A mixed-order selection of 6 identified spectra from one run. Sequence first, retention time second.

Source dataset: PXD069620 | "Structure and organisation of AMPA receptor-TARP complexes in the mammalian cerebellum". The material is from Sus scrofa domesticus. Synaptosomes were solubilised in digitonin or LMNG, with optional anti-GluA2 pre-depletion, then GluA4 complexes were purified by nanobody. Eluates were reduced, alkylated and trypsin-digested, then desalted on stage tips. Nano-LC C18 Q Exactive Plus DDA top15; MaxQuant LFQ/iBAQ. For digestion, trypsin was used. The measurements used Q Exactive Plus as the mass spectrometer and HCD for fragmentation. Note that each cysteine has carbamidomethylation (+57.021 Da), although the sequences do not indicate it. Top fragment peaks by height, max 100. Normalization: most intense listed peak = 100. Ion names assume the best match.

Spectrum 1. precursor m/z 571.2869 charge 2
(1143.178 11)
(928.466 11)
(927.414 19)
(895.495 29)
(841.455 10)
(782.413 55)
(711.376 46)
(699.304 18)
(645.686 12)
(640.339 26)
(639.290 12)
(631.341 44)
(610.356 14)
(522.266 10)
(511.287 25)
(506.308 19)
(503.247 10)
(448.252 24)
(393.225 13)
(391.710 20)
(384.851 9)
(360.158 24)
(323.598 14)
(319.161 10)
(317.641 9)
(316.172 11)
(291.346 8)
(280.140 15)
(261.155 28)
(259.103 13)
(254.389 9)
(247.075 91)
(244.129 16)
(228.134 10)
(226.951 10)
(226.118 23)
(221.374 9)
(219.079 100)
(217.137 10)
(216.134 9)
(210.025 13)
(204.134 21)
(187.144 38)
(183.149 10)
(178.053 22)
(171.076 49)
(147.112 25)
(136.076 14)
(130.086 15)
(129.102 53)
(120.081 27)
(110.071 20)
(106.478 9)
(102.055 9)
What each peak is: {"102.055": "immonium E", "110.071": "immonium H", "129.102": "y1-H2O", "130.086": "y1-NH3", "147.112": "y1", "219.079": "a2", "244.129": "y2-NH3", "247.075": "b2", "261.155": "y2", "280.140": "int. AAH", "360.158": "b3", "391.710": "y7²⁺", "393.225": "int. LAAH", "448.252": "y8²⁺", "639.290": "b6", "640.339": "y5", "711.376": "y6", "782.413": "y7", "895.495": "y8"}
Top hit: DMLAAHLENK
Assignment confidence: high
RT (min): 38.8

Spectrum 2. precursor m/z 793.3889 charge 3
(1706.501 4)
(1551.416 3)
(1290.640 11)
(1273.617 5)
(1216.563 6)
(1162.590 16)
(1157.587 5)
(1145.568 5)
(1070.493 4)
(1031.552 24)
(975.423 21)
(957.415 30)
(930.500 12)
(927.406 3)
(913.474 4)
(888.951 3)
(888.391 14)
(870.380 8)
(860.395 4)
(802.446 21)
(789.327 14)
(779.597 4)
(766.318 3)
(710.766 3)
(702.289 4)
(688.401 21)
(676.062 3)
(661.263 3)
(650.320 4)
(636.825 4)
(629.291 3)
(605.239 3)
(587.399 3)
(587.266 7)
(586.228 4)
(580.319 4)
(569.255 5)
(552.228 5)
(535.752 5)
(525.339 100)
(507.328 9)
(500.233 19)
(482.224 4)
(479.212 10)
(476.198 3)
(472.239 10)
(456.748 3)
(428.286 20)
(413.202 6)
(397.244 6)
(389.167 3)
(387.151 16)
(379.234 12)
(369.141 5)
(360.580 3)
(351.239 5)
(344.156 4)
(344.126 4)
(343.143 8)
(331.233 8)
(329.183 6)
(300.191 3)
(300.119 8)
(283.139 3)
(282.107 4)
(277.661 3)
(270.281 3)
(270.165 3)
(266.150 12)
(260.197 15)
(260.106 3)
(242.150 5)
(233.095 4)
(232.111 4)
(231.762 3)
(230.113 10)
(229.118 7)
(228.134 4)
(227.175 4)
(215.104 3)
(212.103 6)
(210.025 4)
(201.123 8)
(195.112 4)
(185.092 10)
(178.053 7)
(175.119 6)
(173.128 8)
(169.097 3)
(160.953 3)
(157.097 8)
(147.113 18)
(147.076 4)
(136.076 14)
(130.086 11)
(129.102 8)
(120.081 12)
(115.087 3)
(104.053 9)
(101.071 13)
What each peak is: {"101.071": "immonium Q", "104.053": "immonium M", "129.102": "y1-H2O", "130.086": "y1-NH3", "136.076": "immonium Y", "147.113": "y1", "157.097": "a2", "169.097": "int. PA", "173.128": "int. IS-CO", "185.092": "b2", "195.112": "int. PP", "201.123": "int. IS", "212.103": "int. TQ-H2O", "215.104": "int. DV", "229.118": "int. DI", "230.113": "int. TQ", "232.111": "int. QM-CO", "233.095": "int. MT", "242.150": "int. IQ", "260.106": "int. QM", "260.197": "y2", "266.150": "int. PPA", "282.107": "int. PSD-H2O", "300.119": "int. PSD", "300.191": "int. VSI", "329.183": "int. SIQ", "331.233": "y3", "344.156": "int. TQN", "369.141": "b4-H2O", "379.234": "int. PPAI", "387.151": "b4", "389.167": "int. SSDV", "413.202": "int. PSDI", "428.286": "y4", "472.239": "a5", "482.224": "b5-H2O", "500.233": "b5", "525.339": "y5", "569.255": "b6-H2O", "587.266": "b6", "636.825": "y11-H2O²⁺", "688.401": "y6", "789.327": "b8", "802.446": "y7", "860.395": "a9", "870.380": "b9-H2O", "888.391": "b9", "913.474": "y8-NH3", "930.500": "y8", "957.415": "b10-H2O", "975.423": "b10", "1031.552": "y9", "1070.493": "b11-H2O", "1145.568": "y10-NH3", "1162.590": "y10", "1216.563": "b12", "1273.617": "y11-NH3", "1290.640": "y11"}
Top hit: SPSDISSDVSIQMTQNYPPAIK
Assignment confidence: high
RT (min): 70.0

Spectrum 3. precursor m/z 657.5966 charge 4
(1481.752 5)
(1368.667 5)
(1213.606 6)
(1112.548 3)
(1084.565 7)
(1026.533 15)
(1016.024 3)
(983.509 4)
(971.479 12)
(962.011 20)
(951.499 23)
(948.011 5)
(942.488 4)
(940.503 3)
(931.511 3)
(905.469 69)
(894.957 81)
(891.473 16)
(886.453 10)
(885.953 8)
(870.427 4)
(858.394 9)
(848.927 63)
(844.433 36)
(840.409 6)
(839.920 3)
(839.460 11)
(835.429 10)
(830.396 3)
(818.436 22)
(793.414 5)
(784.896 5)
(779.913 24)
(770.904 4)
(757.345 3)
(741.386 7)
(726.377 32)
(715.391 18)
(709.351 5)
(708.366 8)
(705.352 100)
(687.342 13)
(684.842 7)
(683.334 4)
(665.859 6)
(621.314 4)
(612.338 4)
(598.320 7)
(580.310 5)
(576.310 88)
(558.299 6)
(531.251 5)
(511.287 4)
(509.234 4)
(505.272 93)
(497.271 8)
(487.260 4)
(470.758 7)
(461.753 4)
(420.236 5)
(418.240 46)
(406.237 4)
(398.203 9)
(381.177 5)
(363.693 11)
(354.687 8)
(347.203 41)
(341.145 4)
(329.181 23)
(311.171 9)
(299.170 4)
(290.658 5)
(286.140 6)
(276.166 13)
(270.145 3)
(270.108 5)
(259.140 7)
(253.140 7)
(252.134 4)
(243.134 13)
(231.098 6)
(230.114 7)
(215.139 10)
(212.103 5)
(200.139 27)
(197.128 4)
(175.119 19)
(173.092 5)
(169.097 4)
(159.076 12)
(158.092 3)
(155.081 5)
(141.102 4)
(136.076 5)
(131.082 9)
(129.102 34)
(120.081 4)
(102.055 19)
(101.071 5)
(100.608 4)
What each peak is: {"101.071": "immonium Q", "102.055": "immonium E", "131.082": "int. AS-CO", "141.102": "int. PA-CO", "155.081": "int. AT-H2O", "158.092": "y1-NH3", "159.076": "int. AS", "169.097": "int. PA", "173.092": "int. AT", "175.119": "y1", "197.128": "int. IT-H2O", "200.139": "b2", "212.103": "int. TQ-H2O", "215.139": "int. IT", "230.114": "int. TQ", "231.098": "int. TE", "243.134": "int. LE", "252.134": "int. PAT-H2O", "253.140": "y5²⁺", "259.140": "y2-NH3", "270.145": "int. PAT", "276.166": "y2", "290.658": "b6-H2O²⁺", "311.171": "b3-H2O", "329.181": "b3", "347.203": "y3", "354.687": "b7-H2O²⁺", "363.693": "b7²⁺", "398.203": "int. PATQ", "418.240": "y4", "420.236": "b8²⁺", "461.753": "b9-H2O²⁺", "470.758": "b9²⁺", "487.260": "y5-H2O", "497.271": "b5", "505.272": "y5", "511.287": "int. PATQI", "558.299": "y6-H2O", "576.310": "y6", "580.310": "b6-H2O", "598.320": "b6", "612.338": "int. PATQIT", "665.859": "y12²⁺", "687.342": "y7-H2O", "705.352": "y7", "708.366": "b19³⁺", "709.351": "b7-NH3", "715.391": "y13²⁺", "726.377": "b7", "770.904": "y14-H2O²⁺", "779.913": "y14²⁺", "784.896": "b14²⁺", "818.436": "y8", "835.429": "y15-H2O²⁺", "839.460": "b8", "839.920": "b15-H2O²⁺", "840.409": "b15-NH3²⁺", "844.433": "y15²⁺", "848.927": "b15²⁺", "885.953": "y16-H2O²⁺", "886.453": "y16-H2O²⁺ isotope", "894.957": "y16²⁺", "905.469": "b16²⁺", "931.511": "y9", "940.503": "b9", "942.488": "y17-H2O²⁺", "951.499": "y17²⁺", "962.011": "b17²⁺", "1026.533": "b18²⁺"}
Top hit: AKEPATQITEEVRDQLLEASAATR
Assignment confidence: high
RT (min): 72.3

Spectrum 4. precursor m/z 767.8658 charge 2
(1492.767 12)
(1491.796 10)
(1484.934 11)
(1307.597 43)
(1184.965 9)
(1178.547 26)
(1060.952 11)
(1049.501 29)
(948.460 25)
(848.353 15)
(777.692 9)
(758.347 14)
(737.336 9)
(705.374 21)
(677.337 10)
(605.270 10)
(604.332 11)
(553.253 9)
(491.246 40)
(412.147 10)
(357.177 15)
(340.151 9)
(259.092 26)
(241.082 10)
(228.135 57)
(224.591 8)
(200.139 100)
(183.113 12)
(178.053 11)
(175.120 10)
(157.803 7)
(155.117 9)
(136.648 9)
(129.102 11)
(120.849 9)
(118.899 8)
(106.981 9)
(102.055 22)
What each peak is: {"102.055": "immonium E", "129.102": "y1-H2O", "200.139": "a2", "228.135": "b2", "241.082": "int. EE-H2O", "259.092": "int. EE", "340.151": "b3-NH3", "357.177": "b3", "491.246": "y5", "604.332": "y6", "705.374": "y7", "948.460": "y9", "1049.501": "y10", "1178.547": "y11", "1307.597": "y12"}
Top hit: NLEETNETLGDTAK
Assignment confidence: high
RT (min): 32.7

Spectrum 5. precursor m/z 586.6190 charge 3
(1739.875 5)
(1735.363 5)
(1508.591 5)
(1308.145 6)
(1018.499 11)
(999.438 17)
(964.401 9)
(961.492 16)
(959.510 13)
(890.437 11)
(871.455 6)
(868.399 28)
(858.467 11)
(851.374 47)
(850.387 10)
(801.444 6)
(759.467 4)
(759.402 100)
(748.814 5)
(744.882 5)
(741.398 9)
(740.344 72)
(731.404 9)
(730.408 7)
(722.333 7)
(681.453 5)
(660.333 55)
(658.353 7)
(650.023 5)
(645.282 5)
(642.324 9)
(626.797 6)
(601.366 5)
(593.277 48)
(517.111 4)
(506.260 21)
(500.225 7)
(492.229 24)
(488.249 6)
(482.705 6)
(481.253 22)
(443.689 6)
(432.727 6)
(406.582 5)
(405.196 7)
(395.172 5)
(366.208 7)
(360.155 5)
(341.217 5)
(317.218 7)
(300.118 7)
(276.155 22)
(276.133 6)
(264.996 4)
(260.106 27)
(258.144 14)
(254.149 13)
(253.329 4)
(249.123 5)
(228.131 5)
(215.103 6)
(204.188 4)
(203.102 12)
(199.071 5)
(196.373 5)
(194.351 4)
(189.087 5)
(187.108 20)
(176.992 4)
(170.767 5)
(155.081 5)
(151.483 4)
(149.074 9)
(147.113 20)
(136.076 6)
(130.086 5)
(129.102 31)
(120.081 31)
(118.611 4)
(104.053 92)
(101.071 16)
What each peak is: {"101.071": "immonium Q", "104.053": "immonium M", "120.081": "immonium F", "129.102": "y1-H2O", "130.086": "y1-NH3", "147.113": "y1", "155.081": "int. PG", "189.087": "int. TS", "203.102": "y3²⁺", "249.123": "int. FT", "254.149": "int. PGV", "258.144": "y2-H2O", "260.106": "int. MQ", "276.133": "int. QF", "276.155": "y2", "405.196": "y3", "488.249": "b4-H2O", "492.229": "y4", "500.225": "y8²⁺", "506.260": "b4", "593.277": "y5", "626.797": "y11²⁺", "642.324": "b6-H2O", "660.333": "b6", "722.333": "y6-H2O", "731.404": "a7", "740.344": "y6", "759.402": "b7", "850.387": "y7-H2O", "851.374": "y7-NH3", "868.399": "y7", "890.437": "b8", "999.438": "y8", "1018.499": "b9"}
Top hit: KFETPGVMQFTSEEK
Assignment confidence: high
Likely also present: DVTGAEALLER, 2+, precursor 587.31. Ions: b2 215.103, y5 601.366, y6 730.408, y7 801.444, y8 858.467, y9 959.510
RT (min): 62.5

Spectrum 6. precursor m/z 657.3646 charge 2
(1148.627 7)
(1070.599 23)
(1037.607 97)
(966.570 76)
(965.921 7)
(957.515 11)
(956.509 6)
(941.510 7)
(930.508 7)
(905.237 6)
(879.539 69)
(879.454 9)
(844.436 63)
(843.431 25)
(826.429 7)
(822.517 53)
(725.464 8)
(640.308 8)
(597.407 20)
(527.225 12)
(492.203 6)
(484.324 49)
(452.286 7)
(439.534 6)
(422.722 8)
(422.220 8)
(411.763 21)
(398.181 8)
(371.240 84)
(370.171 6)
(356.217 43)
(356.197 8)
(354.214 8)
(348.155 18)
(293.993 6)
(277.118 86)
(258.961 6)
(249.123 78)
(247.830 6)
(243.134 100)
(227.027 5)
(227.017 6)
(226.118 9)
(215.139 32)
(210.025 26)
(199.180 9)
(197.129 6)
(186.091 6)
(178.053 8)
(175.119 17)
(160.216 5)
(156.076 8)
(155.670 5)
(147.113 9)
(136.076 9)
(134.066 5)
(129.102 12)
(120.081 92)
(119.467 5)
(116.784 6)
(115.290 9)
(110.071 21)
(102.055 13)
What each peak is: {"102.055": "immonium E", "120.081": "immonium F", "175.119": "y1", "197.129": "int. PV", "226.118": "int. PQ", "249.123": "a2", "277.118": "b2", "348.155": "b3", "354.214": "y3-NH3", "370.171": "int. SGPQ", "371.240": "y3", "411.763": "y7²⁺", "452.286": "int. PQLL", "484.324": "y4", "492.203": "b5", "597.407": "y5", "725.464": "y6", "822.517": "y7", "879.539": "y8", "966.570": "y9", "1037.607": "y10"}
Top hit: FEASGPQLLPVR
Assignment confidence: high
RT (min): 67.6